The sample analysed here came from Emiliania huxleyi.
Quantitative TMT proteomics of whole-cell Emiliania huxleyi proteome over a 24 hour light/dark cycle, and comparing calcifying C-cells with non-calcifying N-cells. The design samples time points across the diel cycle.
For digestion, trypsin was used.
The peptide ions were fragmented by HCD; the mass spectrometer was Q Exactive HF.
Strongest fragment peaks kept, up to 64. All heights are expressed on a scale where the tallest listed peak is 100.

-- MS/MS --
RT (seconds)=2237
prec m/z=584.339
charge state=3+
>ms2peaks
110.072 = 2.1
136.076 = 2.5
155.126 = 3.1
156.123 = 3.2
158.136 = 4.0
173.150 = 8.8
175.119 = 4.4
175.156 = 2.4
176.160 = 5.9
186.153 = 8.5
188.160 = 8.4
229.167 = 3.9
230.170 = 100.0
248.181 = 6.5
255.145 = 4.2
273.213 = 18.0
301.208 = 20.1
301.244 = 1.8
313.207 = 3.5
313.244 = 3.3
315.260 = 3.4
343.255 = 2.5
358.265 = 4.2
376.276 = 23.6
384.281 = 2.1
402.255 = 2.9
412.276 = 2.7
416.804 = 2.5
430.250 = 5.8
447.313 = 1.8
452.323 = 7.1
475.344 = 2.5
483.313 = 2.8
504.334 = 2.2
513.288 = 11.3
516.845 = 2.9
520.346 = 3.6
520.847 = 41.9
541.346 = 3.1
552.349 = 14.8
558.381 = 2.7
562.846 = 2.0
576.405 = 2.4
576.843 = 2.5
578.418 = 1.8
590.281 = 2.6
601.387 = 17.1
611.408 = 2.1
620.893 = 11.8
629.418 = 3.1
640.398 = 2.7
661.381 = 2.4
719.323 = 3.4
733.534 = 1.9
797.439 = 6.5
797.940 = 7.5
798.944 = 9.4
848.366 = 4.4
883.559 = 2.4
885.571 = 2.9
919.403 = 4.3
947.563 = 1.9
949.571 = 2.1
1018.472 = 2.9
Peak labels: 376.276 -> y1, 733.534 -> y2, 416.804 -> y3 2+, 452.323 -> y4 2+, 516.845 -> y5 2+, 661.381 -> y7 2+, 301.208 -> b1, 430.250 -> b2, 590.281 -> b3, 719.323 -> b4, 848.366 -> b5, 919.403 -> b6, 1018.472 -> b7, 358.265 -> y1-H2O, 273.213 -> a1, 402.255 -> a2, 230.170 -> intact tag
Best match: (+229.16)-AEC(+57.02)EEAVK(+229.16)K(+229.16) [99%]
Mods: a TMT 6/10/11-plex tag on the N-terminus, carbamidomethylation on C3, a TMT 6/10/11-plex tag on K8 and a TMT 6/10/11-plex tag on K9
Backbone bonds with an ion: 8 of 8
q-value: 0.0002